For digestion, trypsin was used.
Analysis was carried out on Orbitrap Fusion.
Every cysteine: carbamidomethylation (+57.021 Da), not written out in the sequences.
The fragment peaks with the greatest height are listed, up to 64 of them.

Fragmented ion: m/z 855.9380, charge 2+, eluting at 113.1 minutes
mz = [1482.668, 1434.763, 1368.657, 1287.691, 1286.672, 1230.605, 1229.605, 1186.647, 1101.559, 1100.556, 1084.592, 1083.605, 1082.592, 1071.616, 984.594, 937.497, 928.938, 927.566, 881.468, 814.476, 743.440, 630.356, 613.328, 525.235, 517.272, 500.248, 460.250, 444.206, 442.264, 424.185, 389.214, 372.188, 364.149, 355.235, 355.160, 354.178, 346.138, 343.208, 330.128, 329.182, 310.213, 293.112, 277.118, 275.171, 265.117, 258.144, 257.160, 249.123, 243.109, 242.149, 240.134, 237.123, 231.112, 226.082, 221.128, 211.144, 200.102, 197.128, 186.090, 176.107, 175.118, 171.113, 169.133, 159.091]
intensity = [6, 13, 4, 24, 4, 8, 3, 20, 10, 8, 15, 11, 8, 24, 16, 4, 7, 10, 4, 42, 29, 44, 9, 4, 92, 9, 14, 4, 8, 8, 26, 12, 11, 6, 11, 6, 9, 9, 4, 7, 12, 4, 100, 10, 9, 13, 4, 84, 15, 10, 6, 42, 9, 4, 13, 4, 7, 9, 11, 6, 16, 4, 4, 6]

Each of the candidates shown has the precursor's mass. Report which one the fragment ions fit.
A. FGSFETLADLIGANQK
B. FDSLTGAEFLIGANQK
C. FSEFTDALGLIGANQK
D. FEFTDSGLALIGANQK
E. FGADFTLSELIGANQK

Result: D, FEFTDSGLALIGANQK. The matched b and y ions number 6 for A, 6 for B, 8 for C, 16 for D and 6 for E.

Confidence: 99%
Matched peaks: 277.118 (b2) | 517.272 (y5) | 249.123 (a2) | 630.356 (y6) | 814.476 (y8) | 743.440 (y7) | 389.214 (y3) | 1071.616 (y11) | 1287.691 (y13) | 1186.647 (y12) | 984.594 (y10) | 243.109 (int(NQ)) | 460.250 (y4) | 258.144 (y2-NH3) | 1434.763 (y14) | 372.188 (y3-NH3) | 364.149 (int(FTD)) | 927.566 (y9) | 242.149 (int(GLA)) | 275.171 (y2) | 613.328 (y6-NH3) | 346.138 (int(FTD-H2O)) | 500.248 (y5-NH3) | 424.185 (b3) | 329.182 (int(SGLA)) | 355.235 (int(GLAL)) | 171.113 (int(GL)) | 257.160 (y2-H2O) | 525.235 (b4)